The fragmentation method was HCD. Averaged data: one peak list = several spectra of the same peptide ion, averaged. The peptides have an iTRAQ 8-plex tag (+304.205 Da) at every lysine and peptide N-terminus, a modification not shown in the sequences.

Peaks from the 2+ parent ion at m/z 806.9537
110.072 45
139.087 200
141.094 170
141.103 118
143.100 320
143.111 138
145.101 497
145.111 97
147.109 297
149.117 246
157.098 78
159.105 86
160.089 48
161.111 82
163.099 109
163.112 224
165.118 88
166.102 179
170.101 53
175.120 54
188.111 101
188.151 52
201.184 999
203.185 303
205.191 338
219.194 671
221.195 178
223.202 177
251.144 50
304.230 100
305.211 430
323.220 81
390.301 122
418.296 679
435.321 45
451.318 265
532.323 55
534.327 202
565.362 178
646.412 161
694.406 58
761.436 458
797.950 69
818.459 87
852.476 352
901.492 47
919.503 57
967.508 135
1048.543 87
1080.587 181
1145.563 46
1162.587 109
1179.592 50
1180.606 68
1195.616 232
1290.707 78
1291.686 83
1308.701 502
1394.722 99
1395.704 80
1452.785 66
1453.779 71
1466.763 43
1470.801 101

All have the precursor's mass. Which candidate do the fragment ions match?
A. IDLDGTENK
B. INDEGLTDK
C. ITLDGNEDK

Answer: A
In terms of matched b and y ions, the counts are 14 for A, 5 for B and 4 for C.

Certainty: 99%
Explained peaks: 305.211 (intact tag), 390.301 (a1), 418.296 (b1), 451.318 (y1), 565.362 (y2), 646.412 (b3), 694.406 (y3), 761.436 (b4), 797.950 (parent-H2O++), 818.459 (b5), 852.476 (y5), 901.492 (b6-H2O), 919.503 (b6), 967.508 (y6), 1048.543 (b7), 1080.587 (y7), 1145.563 (b8-NH3), 1162.587 (b8), 1195.616 (y8)